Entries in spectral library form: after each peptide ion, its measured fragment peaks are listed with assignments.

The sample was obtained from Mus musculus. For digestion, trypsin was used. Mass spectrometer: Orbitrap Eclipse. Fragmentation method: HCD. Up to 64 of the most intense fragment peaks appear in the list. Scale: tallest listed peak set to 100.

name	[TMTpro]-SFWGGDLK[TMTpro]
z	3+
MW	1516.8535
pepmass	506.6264
Product m/z	Height	Ion
110.000	1.3
111.460	1.3
112.142	1.8
112.196	1.5
112.245	1.7
113.917	1.6
115.536	1.4
115.983	1.4
118.511	1.5
120.081	6.5	immonium F
122.319	1.8
148.612	2.3
151.167	1.9
159.092	29.3	immonium W
167.311	2.0
178.086	2.2
181.603	25.1
185.585	2.0
187.086	6.4
201.123	6.5
205.859	1.9
228.493	2.2
230.077	8.6	GGD internal
230.170	7.8
282.568	2.2
300.503	2.3
301.131	2.3	WGG internal
304.672	3.3
305.215	5.4	whole tag
317.581	2.4
388.288	4.5
392.246	23.6	b(1)
399.130	2.8
419.257	7.0
450.318	3.1
451.320	100.0	y(1)
478.295	6.2
488.800	2.2
493.308	3.1
511.320	12.3	a(2)
521.305	6.1	b(2)-H2O
539.315	47.0	b(2)
546.355	2.6
564.404	20.7	y(2)
610.845	2.5
653.357	20.8
678.889	3.8
679.431	3.9	y(3)
697.399	10.5	a(3)
719.878	2.5
725.394	12.3	b(3)
736.450	3.2	y(4)
782.416	8.2	b(4)
793.474	11.8	y(5)
839.437	4.1	b(5)
851.468	3.2
882.483	3.3
954.463	32.4	b(6)
1058.563	3.3
1197.477	2.7
END
Estimated probability: 0.99

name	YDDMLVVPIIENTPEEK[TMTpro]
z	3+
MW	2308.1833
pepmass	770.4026
Product m/z	Height	Ion
120.081	11.0
136.076	15.4	immonium Y
181.597	4.3
181.604	8.4
183.149	22.5	PI-CO internal
197.128	5.1	VP internal
199.108	8.1	TP internal
211.144	31.3	PI internal
215.139	3.5	IE-CO internal
217.137	4.1	ML-CO internal
227.103	7.0	PE internal
230.170	5.5
243.134	4.7	IE internal
244.093	4.2	EN internal
245.132	5.8	ML internal
246.127	6.2
247.075	7.5	DM internal
279.098	6.9	b(2)
305.215	7.7	whole tag
310.213	4.0	VPI internal
324.228	11.9	PII internal
344.200	4.1	MLV internal
356.145	3.5	PEE internal
357.177	4.6	IEN internal
360.159	9.8	DML internal
362.102	13.7	DDM internal
388.288	5.5
389.149	4.0
394.125	42.7	b(3)
403.733	20.2	y(4)(2+)
440.280	5.7
449.167	5.5
451.320	35.7	y(1)
453.271	12.3	PIIE internal
459.227	5.3	DMLV internal
462.187	4.4
475.186	15.2	DDML internal
493.193	5.7
497.170	4.7	a(4)
525.165	7.4	b(4)
562.352	3.7	y(2)-H2O
567.314	7.4	PIIEN internal
574.254	9.7
579.212	4.0
580.363	32.8	y(2)
610.255	5.7	a(5)
624.234	4.3
638.249	10.7	b(5)
650.350	5.9
651.338	4.7
668.362	8.1	PIIENT internal
691.395	6.1	y(3)-H2O
709.405	19.4	y(3)
737.318	8.8	b(6)
788.448	3.8	y(4)-H2O
805.456	5.5
806.458	100.0	y(4)
907.505	10.0	y(5)
1003.537	5.1	y(6)-H2O
1004.521	4.8	y(6)-NH3
1021.547	9.3	y(6)
1132.578	4.5	y(7)-H2O
1150.590	10.5	y(7)
1263.672	4.9	y(8)
END
Estimated probability: 0.99

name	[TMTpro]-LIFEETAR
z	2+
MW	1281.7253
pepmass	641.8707
Product m/z	Height	Ion
110.072	3.1
120.081	4.4	immonium F
158.093	7.3	y(1)-NH3
175.119	27.7	y(1)
181.604	4.6
229.130	5.4	y(2)-NH3
230.171	7.3
232.177	2.7
233.181	2.9
246.156	6.6	y(2)
259.093	2.1
261.160	2.2
277.119	4.8
305.215	8.8	whole tag
330.177	5.9	y(3)-NH3
336.119	2.9
347.204	22.1	y(3)
390.203	2.6	IFE internal
390.304	9.5	a(1)
406.161	3.5	FEE internal
418.299	27.3	b(1)
451.320	3.8
458.236	2.5	y(4)-H2O
476.247	22.8	y(4)
489.199	2.1
531.383	26.2	b(2)
605.289	3.7	y(5)
605.395	6.4
606.398	8.4
619.857	4.6
632.865	3.9	p-H2O(2+)
650.457	2.4	a(3)
678.451	19.7	b(3)
735.331	4.1	y(6)-NH3
752.358	14.0	y(6)
779.499	3.1	a(4)
789.480	2.7	b(4)-H2O
807.494	24.9	b(4)
865.442	23.5	y(7)
908.541	2.8	a(5)
936.536	17.3	b(5)
978.526	7.5
1019.573	3.9	b(6)-H2O
1035.547	4.3
1037.583	6.8	b(6)
1050.559	4.4
1053.570	13.4
1081.583	2.4
1082.587	3.7
1090.609	2.3	b(7)-H2O
1104.572	11.4
1107.583	6.2
1108.590	8.7
1109.588	10.0
1110.589	11.1
1121.596	54.3
1122.596	93.7
1125.607	66.3
1126.611	100.0
1149.590	2.8
1150.592	4.0
1152.598	5.4
1153.602	5.6
1154.606	8.0
END
Estimated probability: 0.99